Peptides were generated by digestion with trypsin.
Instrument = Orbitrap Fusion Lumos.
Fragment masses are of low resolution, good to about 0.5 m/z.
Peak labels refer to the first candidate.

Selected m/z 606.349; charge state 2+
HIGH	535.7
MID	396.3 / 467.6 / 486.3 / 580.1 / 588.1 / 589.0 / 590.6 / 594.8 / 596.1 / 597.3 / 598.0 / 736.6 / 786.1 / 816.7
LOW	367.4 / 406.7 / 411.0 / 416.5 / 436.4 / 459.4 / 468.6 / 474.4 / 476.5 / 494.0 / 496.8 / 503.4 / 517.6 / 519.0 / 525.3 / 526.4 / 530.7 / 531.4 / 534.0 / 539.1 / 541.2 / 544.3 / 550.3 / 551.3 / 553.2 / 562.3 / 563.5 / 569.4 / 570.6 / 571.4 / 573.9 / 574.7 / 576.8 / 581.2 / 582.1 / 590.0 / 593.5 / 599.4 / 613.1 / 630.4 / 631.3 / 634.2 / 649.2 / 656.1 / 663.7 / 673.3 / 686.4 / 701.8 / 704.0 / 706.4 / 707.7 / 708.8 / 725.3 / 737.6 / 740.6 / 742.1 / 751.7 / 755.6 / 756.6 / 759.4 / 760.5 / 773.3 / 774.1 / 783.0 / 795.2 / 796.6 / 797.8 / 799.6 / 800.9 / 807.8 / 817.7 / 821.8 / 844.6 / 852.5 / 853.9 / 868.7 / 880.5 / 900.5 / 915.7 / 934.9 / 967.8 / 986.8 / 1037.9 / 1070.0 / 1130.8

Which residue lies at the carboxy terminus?
Arginine, symbol R.

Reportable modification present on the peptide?
Modifications to report: none.

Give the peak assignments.
416.5 = y4, 816.7 = y7 +WTL, 535.7 = y10^2+ +PGV, 396.3 = b5, 796.6 = b8 +WTL, 799.6 = y7-17, 597.3 = precursor-18^2+, 817.7 = y7 isotope

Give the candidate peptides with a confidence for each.
AAPGVWTLGLAR (probable)

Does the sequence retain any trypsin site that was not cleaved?
It has none.

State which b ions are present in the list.
b5 and b8.

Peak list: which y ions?
y4, y7 and y10.